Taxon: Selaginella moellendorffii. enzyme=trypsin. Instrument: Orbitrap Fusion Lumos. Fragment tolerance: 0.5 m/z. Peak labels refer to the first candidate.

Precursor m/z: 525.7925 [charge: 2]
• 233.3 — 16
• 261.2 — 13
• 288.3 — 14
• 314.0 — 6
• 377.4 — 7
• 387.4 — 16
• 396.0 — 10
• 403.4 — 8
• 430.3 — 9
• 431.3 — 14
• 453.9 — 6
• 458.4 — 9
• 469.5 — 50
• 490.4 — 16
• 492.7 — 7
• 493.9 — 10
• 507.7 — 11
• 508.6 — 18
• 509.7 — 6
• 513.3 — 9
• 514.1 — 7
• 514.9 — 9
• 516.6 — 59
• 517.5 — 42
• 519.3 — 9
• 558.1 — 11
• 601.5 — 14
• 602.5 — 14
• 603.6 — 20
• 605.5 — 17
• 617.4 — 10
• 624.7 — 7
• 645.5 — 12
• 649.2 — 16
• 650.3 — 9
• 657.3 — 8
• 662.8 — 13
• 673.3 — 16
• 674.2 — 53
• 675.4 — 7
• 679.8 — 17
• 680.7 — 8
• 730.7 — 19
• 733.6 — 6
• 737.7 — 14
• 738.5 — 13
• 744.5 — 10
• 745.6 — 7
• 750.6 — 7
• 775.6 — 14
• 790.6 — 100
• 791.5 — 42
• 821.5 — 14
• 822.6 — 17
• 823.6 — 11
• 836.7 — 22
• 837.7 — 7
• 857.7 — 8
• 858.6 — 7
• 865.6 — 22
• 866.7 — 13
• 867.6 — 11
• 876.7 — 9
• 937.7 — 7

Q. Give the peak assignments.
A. 790.6 [y7] | 516.6 [prec-H2O²⁺] | 469.5 [y8²⁺] | 791.5 [y7 iso1] | 605.5 [y5] | 233.3 [a2] | 288.3 [y2] | 261.2 [b2] | 396.0 [y7²⁺] | 458.4 [y4] | 876.7 [b8] | 937.7 [y8] | 733.6 [y6]

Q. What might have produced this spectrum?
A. IFGQM[+15.9949]GIIR (prob. 99%)

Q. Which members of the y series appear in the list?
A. y2, y4, y5, y6, y7 and y8.

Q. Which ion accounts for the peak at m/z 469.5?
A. The peak at m/z 469.5 is y8²⁺: the last 8 residues (FGQMGIIR), charge 2+.

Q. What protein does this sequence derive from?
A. Eukaryotic translation initiation factor 3 subunit B (SELMODRAFT_182220, D8SS57), residues 93 to 101 (shared; other genes: 1).

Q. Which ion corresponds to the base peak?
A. Peak at m/z 790.6, assigned y7: the last 7 residues (GQMGIIR), charge 1+.